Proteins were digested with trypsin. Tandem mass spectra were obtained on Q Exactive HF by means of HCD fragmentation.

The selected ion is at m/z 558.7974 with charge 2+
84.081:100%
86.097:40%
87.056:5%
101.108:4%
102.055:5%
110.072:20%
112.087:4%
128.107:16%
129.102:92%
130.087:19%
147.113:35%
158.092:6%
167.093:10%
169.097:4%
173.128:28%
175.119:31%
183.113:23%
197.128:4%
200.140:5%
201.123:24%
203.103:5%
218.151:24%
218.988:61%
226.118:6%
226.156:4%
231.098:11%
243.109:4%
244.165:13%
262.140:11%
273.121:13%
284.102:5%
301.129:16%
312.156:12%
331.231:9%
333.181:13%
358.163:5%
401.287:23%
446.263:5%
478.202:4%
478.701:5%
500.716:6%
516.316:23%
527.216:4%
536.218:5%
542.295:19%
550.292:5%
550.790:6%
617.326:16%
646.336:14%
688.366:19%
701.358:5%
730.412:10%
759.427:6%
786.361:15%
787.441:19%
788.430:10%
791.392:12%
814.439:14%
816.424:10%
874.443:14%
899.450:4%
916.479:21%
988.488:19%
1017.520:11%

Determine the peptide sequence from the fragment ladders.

Precursor record: m/z 558.7974 | charge 2+ | neutral mass 1115.580 Da.

The y ladder begins at 19.018 (water plus a proton) and is read from the C-terminus:
y1 147.113: +128.095 = K
y2 218.151: +71.038 = A
y3 331.231: +113.080 = L/I
y ion 646.336: +315.105 = tentatively E + W, order unknown
y ion 759.427: +113.091 = L/I
y ion 874.443: +115.016 = D
y ion 988.488: +114.045 = N
What remains between the final y ion and the whole peptide (MH+)? 128.10 = K

b series, N-terminal end first, starting from the mass of a proton (1.007):
b ion 542.295: +541.288 = a stretch of undetermined residues
b ion 786.361: +244.066 = tentatively D + E, order unknown
b ion 899.450: +113.089 = L/I
Last b ion to MH+ minus water: 199.13 = tentatively A + K, order unknown

Between the cleavages of b 542.295 and y 646.336, by the precursor mass: 71.04 = A

The steps fix KNDLA[244.066]LAK, where a mass stands for residues that they leave open. Leu and Ile weigh the same, so both are written L.

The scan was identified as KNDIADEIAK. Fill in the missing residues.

Gap 244.066 -> DE (244.070)
Peptide mass: 1115.582 Da (calculated).

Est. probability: 99%
Fragment matches:
84.081 → imm K-17
86.097 → imm L/I
87.056 → imm N
101.108 → a(1)
102.055 → imm E
129.102 → y(1)-18
130.087 → y(1)-17
147.113 → y(1)
200.140 → y(2)-18
201.123 → y(2)-17
218.151 → y(2)
226.118 → b(2)-17
331.231 → y(3)
358.163 → internal-DEI
542.295 → b(5)
550.292 → parent-17^2+
550.790 → parent-17^2+ 13C
646.336 → y(6)
759.427 → y(7)
786.361 → b(7)
874.443 → y(8)
899.450 → b(8)
988.488 → y(9)